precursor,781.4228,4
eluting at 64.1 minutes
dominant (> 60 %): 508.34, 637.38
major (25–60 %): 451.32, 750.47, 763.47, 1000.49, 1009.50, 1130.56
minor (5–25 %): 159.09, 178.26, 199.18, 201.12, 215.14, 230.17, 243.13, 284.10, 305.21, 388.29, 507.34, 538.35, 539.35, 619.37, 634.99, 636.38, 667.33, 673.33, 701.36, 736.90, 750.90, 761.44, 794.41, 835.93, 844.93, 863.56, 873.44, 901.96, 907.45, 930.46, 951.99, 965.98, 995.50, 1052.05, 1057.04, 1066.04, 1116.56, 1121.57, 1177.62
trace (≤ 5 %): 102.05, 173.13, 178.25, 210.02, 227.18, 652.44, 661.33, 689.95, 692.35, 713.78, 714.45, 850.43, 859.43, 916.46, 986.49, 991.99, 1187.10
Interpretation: WNTEDK[TMTpro]VSHVSTGGGASLELLEGK[TMTpro] (prob. 0.99)
Modifications: a TMTpro tag on K6 and a TMTpro tag on K24
Monoisotopic mass: 3121.6541 Da
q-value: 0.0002
Protein's organism: Mus musculus
Precursor neutral mass: 3121.662 Da
Peak identities:
  508.34 y2
  637.38 y3
  1000.49 b17-H2O++
  1130.56 b19++
  1009.50 b17++
  451.32 y1
  750.47 y4
  965.98 b16++
  159.09 immonium W
  750.90 b10++
  619.37 y3-H2O
  1066.04 b18++
  243.13 LE internal
  930.46 b15++
  701.36 b9++
  1057.04 b18-H2O++
  1121.57 b19-H2O++
  305.21 tag ion
  863.56 y5
  215.14 LE-CO internal
  873.44 b13++
  835.93 b12-H2O++
  844.93 b12++
  1177.62 b7
  199.18 LL-CO internal
  673.33 b17+++
  901.96 b14++
  201.12 SL internal
  794.41 b11++
  284.10 b2-NH3
  102.05 immonium E
  227.18 LL internal
  1187.10 b20++
  692.35 b9-H2O++
  173.13 SL-CO internal

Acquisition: The specimen is from Mus musculus. Sample conditions: material: heart. Proteins were subjected to digestion with trypsin. Acquisition details: instrument Orbitrap Fusion Lumos, fragmentation HCD.